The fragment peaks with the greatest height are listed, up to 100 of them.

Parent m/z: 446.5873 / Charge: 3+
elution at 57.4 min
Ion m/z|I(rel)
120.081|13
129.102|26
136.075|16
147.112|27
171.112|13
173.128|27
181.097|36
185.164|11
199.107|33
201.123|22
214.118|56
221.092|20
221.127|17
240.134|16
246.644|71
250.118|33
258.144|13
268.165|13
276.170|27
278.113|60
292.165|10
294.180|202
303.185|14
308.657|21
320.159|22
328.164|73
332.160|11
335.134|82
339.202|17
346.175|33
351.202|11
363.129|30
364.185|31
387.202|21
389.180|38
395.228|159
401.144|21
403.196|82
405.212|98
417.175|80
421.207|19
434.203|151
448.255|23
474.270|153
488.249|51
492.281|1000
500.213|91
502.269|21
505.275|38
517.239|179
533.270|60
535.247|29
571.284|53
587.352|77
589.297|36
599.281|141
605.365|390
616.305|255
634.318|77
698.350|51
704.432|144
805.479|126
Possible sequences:
1) VNYGVTVLPTFK, 99%
Mods: none | Theoretical neutral mass: 1336.7391 Da | Mass error: +0.7 ppm | Intensity explained: 77% | Cleavages seen: 9 of 11 | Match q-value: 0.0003 | From protein: Maltose/maltodextrin-binding periplasmic protein (malE, P0AEX9) | Species: Escherichia coli | Order not fixed by the main ion series: V1-N2, Y3-G4
What each peak is: y4 at 492.281; y5 at 605.365; b6-H2O at 616.305; y2 at 294.180; y3 at 395.228; y4-H2O at 474.270; b4 at 434.203; y6 at 704.432; y7 at 805.479; NYG internal at 335.134; b4-NH3 at 417.175; y5-H2O at 587.352; b6 at 634.318; PTF-H2O internal at 328.164; y4²⁺ at 246.644; NY internal at 278.113; b5 at 533.270; b2 at 214.118; a5 at 505.275; PT-H2O internal at 181.097; NY-CO internal at 250.118; PT internal at 199.107; PTF internal at 346.175; VT-CO internal at 173.128; y2-H2O at 276.170; y1 at 147.112; y1-H2O at 129.102; VT internal at 201.123; YGV internal at 320.159; YG internal at 221.092; YGVT internal at 421.207; GVT-H2O internal at 240.134; Y immonium at 136.075; y5²⁺ at 303.185; PT-CO internal at 171.112; F immonium at 120.081; GVT internal at 258.144

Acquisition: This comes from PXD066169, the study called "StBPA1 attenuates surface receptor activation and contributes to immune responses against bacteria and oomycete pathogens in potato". The sample was taken from Solanum tuberosum. Recorded for this sample: material: recombinant protein (GST-StBPA) in vitro kinase reaction; treatment: MBP-StBAK1 kinase domain. Protein cleavage by trypsin. Measured on Q Exactive.